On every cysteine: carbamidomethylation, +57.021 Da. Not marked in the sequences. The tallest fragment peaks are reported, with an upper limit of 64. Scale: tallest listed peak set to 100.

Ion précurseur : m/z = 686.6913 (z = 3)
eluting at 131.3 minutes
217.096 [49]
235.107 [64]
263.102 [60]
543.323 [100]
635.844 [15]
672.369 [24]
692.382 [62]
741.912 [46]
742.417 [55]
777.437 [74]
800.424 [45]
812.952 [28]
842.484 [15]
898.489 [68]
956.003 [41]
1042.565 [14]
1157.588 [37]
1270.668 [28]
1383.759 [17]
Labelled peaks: y5 at 543.323, y14++ at 777.437, y17++ at 898.489, a2 at 235.107, y12++ at 692.382, b2 at 263.102, y13++ isotope at 742.417, y13++ at 741.912, y7 at 800.424, y18++ at 956.003, y10 at 1157.588, y15++ at 812.952, y11 at 1270.668, y6 at 672.369, y12 at 1383.759, y11++ at 635.844, y9 at 1042.565
Leading candidate: FDGNAAVLLN[Deamidated]NKQEPIGTR [good]
PTMs: deamidation on N10
Molecular formula: C89H144N26O30
Calculated monoisotopic mass: 2057.0542 Da
Error: -1.0 ppm
Share of listed intensity explained: 92%
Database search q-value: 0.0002
Source protein: Large ribosomal subunit protein uL14 (rplN, Q88QM5)
Residues: 79-97
Measured neutral mass: 2057.052 Da
Order not fixed by the main ion series: G3-N4, N11-K12, P15-R19

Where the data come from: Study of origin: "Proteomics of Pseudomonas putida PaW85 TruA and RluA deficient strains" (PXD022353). This sample is of Pseudomonas putida KT2440 origin. enzyme=trypsin. Recorded on LTQ Orbitrap XL.